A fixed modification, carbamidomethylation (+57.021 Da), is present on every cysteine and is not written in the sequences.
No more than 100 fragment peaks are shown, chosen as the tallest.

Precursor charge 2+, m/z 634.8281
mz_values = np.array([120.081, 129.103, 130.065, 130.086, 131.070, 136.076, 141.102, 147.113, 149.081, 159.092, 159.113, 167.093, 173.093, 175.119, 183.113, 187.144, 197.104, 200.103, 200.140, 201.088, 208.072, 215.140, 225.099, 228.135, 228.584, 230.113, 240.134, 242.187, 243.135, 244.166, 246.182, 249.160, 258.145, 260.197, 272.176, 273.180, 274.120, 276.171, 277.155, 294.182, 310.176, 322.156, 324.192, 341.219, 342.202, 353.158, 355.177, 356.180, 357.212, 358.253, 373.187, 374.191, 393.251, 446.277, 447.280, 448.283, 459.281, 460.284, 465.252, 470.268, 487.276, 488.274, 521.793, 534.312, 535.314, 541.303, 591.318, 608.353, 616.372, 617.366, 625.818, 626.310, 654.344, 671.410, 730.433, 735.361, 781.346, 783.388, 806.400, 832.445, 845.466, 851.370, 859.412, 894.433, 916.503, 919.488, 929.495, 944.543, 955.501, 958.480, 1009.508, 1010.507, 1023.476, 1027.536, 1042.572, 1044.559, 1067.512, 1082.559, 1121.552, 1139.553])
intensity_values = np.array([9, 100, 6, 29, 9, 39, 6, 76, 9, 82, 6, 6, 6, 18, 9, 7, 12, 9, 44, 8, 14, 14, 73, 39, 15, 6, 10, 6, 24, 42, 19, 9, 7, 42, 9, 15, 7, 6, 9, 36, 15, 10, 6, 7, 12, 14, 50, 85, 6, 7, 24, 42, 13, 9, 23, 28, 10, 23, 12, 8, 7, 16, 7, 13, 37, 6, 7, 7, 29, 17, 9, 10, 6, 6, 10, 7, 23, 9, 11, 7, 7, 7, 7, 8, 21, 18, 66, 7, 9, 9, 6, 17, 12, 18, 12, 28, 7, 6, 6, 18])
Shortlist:
#1 SHQADLELEVK | high, 99%
Mods: none | Elemental formula: C54H89N15O20 | Matched intensity: 27% | Backbone bonds with an ion: 9 of 10 | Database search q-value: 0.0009
Ions assigned: y1 at 147.113, y2 at 246.182, y6 at 730.433, y7 at 845.466, y8 at 916.503, y9 at 1044.559, y10++ at 591.318, b2 at 225.099, b3 at 353.158, b7 at 781.346, b8 at 894.433, b9 at 1023.476, y1-H2O at 129.103, y1-NH3 at 130.086, y3-H2O at 357.212, y9-NH3 at 1027.536, a2 at 197.104, precursor-H2O++ at 625.818, precursor-NH3++ at 626.310, internal-LEV-H2O at 324.192, internal-LEV at 342.202

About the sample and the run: Source species: Homo sapiens. Sample conditions: material: stress granule immunoprecipitate; genotype: FUS wild type; treatment: anti-GFP pull-down (GFP-G3BP1); stress: sodium arsenite 0.5 mM. Enzyme used for proteolysis: trypsin. Instrument: Orbitrap Exploris 480; fragmentation: HCD.